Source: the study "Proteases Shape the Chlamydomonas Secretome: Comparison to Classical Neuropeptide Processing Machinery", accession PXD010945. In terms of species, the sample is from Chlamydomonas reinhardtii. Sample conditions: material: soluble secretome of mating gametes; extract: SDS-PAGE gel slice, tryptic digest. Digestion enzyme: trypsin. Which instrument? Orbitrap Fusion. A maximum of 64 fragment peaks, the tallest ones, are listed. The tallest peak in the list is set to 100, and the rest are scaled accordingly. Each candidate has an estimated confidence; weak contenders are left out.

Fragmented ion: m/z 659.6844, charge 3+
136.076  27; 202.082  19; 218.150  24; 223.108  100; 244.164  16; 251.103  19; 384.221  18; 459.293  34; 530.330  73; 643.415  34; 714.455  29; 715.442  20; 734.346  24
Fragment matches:
y2	218.150
y5	459.293
y6	530.330
y7	643.415
y8	714.455
b2	251.103
b6	734.346
a2	223.108
internal SN	202.082
internal QALA	384.221
imm Y	136.076
Candidate peptides:
  SYQQQVLSNSQALAGALAK [good]
Precursor mass error: -0.7 ppm | Matched intensity: 92% | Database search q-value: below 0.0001 | Organism: Chlamydomonas reinhardtii | Measured neutral mass: 1976.031 Da | Residues the ladder does not order: S1-Y2, Q3-V6, L7-Q11, G15-L17, A18-K19